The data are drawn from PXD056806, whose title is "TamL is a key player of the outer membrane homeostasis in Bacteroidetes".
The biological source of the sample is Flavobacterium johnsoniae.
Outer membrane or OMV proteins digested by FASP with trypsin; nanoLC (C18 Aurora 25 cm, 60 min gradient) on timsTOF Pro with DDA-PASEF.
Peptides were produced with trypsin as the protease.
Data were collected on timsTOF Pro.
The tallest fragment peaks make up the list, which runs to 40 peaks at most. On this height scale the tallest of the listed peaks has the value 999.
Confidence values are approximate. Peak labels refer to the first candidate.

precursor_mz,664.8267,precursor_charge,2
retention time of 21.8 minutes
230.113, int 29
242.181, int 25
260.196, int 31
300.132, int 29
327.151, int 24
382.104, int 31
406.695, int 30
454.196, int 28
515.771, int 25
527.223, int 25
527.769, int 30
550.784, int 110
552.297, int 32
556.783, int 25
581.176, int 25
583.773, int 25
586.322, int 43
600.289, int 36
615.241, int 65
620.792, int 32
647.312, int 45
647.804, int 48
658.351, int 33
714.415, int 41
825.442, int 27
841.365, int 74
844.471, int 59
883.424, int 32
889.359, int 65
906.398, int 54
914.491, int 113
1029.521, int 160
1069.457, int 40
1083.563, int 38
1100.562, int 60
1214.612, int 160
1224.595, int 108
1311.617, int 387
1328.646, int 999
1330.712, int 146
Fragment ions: 260.196 y2 +LK, 586.322 y4 +YY, 714.415 y5 +K, 914.491 y7 +AE, 1029.521 y8 +D, 1100.562 y9 +A, 550.784 y9^2+, 1214.612 y10 +N, 300.132 b3 +NNA, 615.241 b6 +DAE, 906.398 b8 +KY, 1069.457 b9 +Y, 825.442 y6-18, 889.359 b8-17, 1328.646 parent
Putative IDs: {"NNADAEKYYLK": "almost certain"}
Modifications: none | Precursor error: -1.5 ppm | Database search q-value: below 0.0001 | Precursor neutral mass: 1327.639 Da | Stretches of unproven order: A5-E6, L10-K11